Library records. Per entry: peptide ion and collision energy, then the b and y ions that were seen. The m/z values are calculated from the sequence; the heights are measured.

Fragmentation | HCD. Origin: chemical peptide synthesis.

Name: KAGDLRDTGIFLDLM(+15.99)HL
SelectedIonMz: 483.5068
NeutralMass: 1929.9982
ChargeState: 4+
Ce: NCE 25
mass_to_charge: [132.102,265.144,269.161,322.657,372.188,379.199,416.196,452.733,457.738,514.280,529.280,587.814,588.310,644.307,701.870,757.391,904.460,1027.553]
rel: [3,3,7,4,2,10,8,7,15,91,12,100,58,41,7,13,1,1]
annotation: ["y1","y4++","y2","y5++","b4","y6++","y3","y7++","b9++","b10++","y4","b11++","y10++","y5","b13++","y6","y7","b10"]

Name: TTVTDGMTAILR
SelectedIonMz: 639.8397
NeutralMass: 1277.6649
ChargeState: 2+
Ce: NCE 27
mass_to_charge: [203.103,288.203,302.171,401.287,403.219,472.324,518.246,538.792,573.372,704.412,706.308,761.434,876.461,977.508,1076.577]
rel: [27,3,7,3,7,7,3,7,17,10,3,37,50,100,47]
annotation: ["b2","y2","b3","y3","b4","y4","b5","y10++","y5","y6","b7","y7","y8","y9","y10"]

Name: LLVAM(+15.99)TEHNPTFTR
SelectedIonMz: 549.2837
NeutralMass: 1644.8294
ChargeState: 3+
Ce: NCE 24
mass_to_charge: [175.119,227.175,311.171,326.244,423.235,551.767,621.336,625.285,660.804,710.338,735.378,766.880,872.437]
rel: [1,29,2,3,2,2,7,8,34,100,4,16,2]
annotation: ["y1","b2","y5++","b3","y3","y9++","y5","y10++","y11++","y12++","y6","y13++","y7"]